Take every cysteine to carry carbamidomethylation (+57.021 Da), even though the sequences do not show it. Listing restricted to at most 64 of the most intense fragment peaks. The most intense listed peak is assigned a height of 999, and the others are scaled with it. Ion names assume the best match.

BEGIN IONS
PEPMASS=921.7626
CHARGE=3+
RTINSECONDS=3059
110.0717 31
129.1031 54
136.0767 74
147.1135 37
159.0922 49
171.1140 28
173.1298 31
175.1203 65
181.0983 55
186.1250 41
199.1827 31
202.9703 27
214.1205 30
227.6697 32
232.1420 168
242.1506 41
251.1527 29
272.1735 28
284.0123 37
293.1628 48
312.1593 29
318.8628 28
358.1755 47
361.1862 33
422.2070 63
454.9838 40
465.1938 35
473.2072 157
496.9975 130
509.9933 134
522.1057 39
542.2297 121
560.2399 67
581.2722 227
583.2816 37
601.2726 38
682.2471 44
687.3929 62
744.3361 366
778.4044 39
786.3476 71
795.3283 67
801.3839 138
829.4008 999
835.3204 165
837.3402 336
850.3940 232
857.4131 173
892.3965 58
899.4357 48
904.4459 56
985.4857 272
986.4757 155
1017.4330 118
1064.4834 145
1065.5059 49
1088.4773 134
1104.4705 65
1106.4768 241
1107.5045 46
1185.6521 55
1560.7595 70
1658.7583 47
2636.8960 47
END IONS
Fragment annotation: 175.1203 (y1 +R), 232.1420 (y2 +G), 361.1862 (y3 +E), 181.0983 (y3^2), 581.2722 (y5 +GY), 744.3361 (y6 +Y), 857.4131 (y7 +I), 985.4857 (y8 +Q), 1560.7595 (y13), 829.4008 (y14^2 +P), 293.1628 (b2 +(ac)-LH), 422.2070 (b3 +E), 837.3402 (b7), 1106.4768 (b10 +PTA), 1017.4330 (b9-18), 1088.4773 (b10-18), 242.1506 (int. IQ), 473.2072 (int. PPYD), 560.2399 (int. PPYDS), 110.0717 (immonium H), 136.0767 (immonium Y)
Best hit: (ac)-LHEADNDPTAPPYDSIQIYGYEGR [very strong]
PTMs: acetylation on the N-terminus
Chemical formula: C122H175N31O43
Mass error: +7.2 ppm
Intensity explained: 58%
Protein's organism: Homo sapiens

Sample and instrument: Taxon: Homo sapiens. The proteins were cleaved with trypsin. MS2 fragmentation method: HCD.